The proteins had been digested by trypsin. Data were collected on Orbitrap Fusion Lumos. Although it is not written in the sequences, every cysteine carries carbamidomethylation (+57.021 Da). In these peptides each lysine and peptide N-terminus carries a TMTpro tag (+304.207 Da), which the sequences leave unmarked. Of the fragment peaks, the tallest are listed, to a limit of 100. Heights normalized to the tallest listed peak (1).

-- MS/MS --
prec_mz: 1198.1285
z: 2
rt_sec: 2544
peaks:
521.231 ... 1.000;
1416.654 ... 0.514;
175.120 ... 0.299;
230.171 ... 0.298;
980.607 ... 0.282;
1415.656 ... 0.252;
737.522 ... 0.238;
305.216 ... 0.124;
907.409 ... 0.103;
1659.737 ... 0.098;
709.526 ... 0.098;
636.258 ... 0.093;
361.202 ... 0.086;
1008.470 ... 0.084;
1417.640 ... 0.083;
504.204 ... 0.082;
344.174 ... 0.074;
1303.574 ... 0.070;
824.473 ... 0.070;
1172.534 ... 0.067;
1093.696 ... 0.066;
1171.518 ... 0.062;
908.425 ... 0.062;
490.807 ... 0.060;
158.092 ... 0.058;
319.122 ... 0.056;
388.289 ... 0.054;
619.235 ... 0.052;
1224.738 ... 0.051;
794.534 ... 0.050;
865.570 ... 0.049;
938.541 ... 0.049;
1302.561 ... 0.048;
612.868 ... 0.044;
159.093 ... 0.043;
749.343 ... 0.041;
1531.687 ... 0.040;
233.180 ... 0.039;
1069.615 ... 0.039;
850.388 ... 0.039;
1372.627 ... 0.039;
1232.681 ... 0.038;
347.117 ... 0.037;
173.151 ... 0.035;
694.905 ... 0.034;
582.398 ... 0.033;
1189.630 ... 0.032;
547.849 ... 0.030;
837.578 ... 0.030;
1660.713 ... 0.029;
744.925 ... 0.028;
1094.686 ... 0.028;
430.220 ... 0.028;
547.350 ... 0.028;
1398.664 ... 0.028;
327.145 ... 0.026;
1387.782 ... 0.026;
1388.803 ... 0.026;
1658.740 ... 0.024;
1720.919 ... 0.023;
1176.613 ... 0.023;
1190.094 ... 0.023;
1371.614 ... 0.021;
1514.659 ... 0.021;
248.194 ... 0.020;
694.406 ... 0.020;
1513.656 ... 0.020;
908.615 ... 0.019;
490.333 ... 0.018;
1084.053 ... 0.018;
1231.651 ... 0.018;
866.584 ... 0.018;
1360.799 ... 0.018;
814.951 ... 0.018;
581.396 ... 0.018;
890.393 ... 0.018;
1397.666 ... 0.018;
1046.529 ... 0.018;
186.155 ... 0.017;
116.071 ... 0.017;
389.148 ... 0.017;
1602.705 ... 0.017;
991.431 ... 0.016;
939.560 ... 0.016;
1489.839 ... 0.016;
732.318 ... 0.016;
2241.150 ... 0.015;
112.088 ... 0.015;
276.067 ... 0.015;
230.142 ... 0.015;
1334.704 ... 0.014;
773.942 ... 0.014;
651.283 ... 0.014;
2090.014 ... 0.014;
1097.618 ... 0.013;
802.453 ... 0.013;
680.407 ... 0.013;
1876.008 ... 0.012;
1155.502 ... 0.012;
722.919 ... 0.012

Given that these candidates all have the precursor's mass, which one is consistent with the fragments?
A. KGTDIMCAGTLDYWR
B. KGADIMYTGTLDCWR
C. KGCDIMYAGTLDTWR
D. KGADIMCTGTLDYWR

(B)
Ion matches (b and y): 5 for A, 21 for B, 6 for C and 12 for D.

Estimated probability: 0.99
Ion assignments:
y1: 175.120
y2: 361.202
y3: 521.231
y4: 636.258
y5: 749.343
y6: 850.388
y7: 907.409
y8: 1008.470
y9: 1171.518
y10: 1302.561
y11: 1415.656
y14: 1658.740
b1: 737.522
b2: 794.534
b3: 865.570
b4: 980.607
b5: 1093.696
b6: 1224.738
b7: 1387.782
b7 2+: 694.406
b8 2+: 744.925
y1-NH3: 158.092
y2-NH3: 344.174
y3-NH3: 504.204
y4-NH3: 619.235
y5-NH3: 732.318
y7-NH3: 890.393
y8-NH3: 991.431
y12-NH3: 1513.656
b10-H2O 2+: 814.951
a1: 709.526
a3: 837.578
p-NH3 2+: 1189.630
int(DC): 276.067
int(CW-CO): 319.122
int(CW): 347.117
int(LDC): 389.148
Imm-R-NH3: 112.088
Imm-W: 159.093
cleaved tag: 305.216
y10 isotope: 1303.574
y12-NH3 isotope: 1514.659